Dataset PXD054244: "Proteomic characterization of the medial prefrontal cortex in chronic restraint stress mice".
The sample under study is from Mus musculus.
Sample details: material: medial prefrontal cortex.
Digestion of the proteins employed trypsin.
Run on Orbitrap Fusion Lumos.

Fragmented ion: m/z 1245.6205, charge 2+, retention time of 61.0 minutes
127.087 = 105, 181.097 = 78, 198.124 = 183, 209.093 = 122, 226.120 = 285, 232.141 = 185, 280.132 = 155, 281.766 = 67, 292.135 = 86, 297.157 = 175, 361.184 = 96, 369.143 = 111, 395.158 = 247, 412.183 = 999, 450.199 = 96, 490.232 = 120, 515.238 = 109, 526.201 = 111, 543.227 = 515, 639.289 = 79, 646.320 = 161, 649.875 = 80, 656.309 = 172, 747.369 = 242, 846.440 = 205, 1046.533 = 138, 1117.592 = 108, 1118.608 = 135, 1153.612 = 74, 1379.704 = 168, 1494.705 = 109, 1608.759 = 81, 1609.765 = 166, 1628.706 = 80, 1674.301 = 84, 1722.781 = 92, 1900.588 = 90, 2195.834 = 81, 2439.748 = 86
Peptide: [Delta:H(2)C(2)]-QAADMILLDDNFASIVTGVEEGR
Match confidence: 90%
PTMs: an acetaldehyde adduct on the N-terminus; Theoretical neutral mass: 2489.2108 Da; Error: +6.3 ppm; Explained intensity: 69%; Cleavages seen: 13 of 22; Stretches of unproven order: Q1-A2, D9-F12, A13-I15, G18-V19, G22-R23
Annotation:
127.087 = 105 a1+, 181.097 = 78 ?, 198.124 = 183 a2+, 209.093 = 122 b2-NH3+, 226.120 = 285 b2+, 232.141 = 185 y2+, 280.132 = 155 b3-NH3+, 281.766 = 67 ?, 292.135 = 86 ?, 297.157 = 175 b3+, 361.184 = 96 y3+, 369.143 = 111 ?, 395.158 = 247 b4-NH3+, 412.183 = 999 b4+, 450.199 = 96 ?, 490.232 = 120 y4+, 515.238 = 109 ?, 526.201 = 111 b5-NH3+, 543.227 = 515 b5+, 639.289 = 79 b6-NH3+, 646.320 = 161 y6+, 649.875 = 80 ?, 656.309 = 172 b6+, 747.369 = 242 y7+, 846.440 = 205 y8+, 1046.533 = 138 ?, 1117.592 = 108 y11+, 1118.608 = 135 ?, 1153.612 = 74 ?, 1379.704 = 168 ?, 1494.705 = 109 ?, 1608.759 = 81 y15+, 1609.765 = 166 ?, 1628.706 = 80 ?, 1674.301 = 84 ?, 1722.781 = 92 ?, 1900.588 = 90 ?, 2195.834 = 81 ?, 2439.748 = 86 ?